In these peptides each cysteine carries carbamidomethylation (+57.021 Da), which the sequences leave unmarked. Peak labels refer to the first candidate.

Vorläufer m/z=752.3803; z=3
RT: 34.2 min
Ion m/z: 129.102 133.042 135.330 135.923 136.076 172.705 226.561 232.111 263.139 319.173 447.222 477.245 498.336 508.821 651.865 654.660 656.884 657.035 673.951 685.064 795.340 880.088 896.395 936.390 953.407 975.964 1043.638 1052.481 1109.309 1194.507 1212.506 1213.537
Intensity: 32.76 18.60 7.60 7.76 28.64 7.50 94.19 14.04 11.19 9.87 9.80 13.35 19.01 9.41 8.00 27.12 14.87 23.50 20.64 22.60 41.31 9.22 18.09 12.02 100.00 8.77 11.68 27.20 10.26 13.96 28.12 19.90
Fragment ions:
- imm. C(cam), 133.042
- imm. Y, 136.076
- int. VY, 263.139
- y3, 319.173
- int. PSVY, 447.222
- y5, 477.245
- b4, 498.336
- b11++, 651.865
- y8, 795.340
- y9, 896.395
- y10-NH3, 936.390
- y10, 953.407
- b9, 1043.638
- y11, 1052.481
- y12-H2O, 1194.507
- y12, 1212.506
What it could be:
* KLQKPSVYVCVGTGCTASGSR (confidence 0.90)
Cleavages seen: 8 of 20

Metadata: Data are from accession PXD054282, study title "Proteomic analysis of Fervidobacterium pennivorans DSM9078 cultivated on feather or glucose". Material from Fervidobacterium pennivorans DSM 9078 was analysed. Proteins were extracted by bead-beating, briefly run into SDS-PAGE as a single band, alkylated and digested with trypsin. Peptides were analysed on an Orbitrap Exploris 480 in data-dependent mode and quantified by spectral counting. Sample details: strain: DSM 9078; genome: CP003260. Cleaved with trypsin. MS/MS acquired on Orbitrap Exploris 480.